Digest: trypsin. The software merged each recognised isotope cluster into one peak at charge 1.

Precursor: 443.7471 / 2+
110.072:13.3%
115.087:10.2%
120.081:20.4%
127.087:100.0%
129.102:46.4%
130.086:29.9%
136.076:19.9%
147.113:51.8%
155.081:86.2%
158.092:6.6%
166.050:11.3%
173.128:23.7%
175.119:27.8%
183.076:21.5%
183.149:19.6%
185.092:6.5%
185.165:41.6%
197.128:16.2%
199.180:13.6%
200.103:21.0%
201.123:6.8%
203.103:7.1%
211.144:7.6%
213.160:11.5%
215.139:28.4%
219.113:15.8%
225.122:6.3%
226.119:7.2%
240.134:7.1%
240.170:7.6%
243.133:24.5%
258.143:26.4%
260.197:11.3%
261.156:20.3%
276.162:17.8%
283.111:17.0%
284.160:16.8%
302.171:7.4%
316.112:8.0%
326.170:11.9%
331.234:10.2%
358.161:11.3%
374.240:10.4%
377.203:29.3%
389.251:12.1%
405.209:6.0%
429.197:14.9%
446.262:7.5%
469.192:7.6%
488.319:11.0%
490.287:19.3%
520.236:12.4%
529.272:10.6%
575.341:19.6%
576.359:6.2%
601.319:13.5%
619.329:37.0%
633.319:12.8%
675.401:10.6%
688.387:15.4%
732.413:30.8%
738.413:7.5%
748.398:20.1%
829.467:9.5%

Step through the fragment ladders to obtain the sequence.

The uncharged mass of the precursor at m/z 443.7471 (2+) is 885.480 Da.

y series (read from the C-terminus; start 19.018, water plus a proton):
y1 147.113: +128.095 = K
y3 377.203: +230.090 = a mass that would fit E + T, or M + V
y4 490.287: +113.084 = L/I
y5 619.329: +129.042 = E
y6 732.413: +113.084 = L/I
y7 829.467: +97.054 = P
Intact peptide (MH+) less the final y ion: 57.02 = G

Reading, N- to C-terminus: GPLEL[gap 230.090]K (unresolved stretches are given as masses). Mass does not tell L from I, so L stands for either.

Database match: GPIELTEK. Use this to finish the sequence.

Gap 230.090 -> TE (230.090)
Total: 885.481 Da calculated, 885.480 Da from the precursor.

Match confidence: 0.99
Fragment ions: 147.11 [y1] | 377.20 [y3] | 490.29 [y4] | 619.33 [y5] | 732.41 [y6] | 829.47 [y7] | 155.08 [b2] | 129.10 [y1-H2O] | 130.09 [y1-NH3] | 258.14 [y2-H2O] | 601.32 [y5-H2O] | 127.09 [a2] | 240.17 [a3]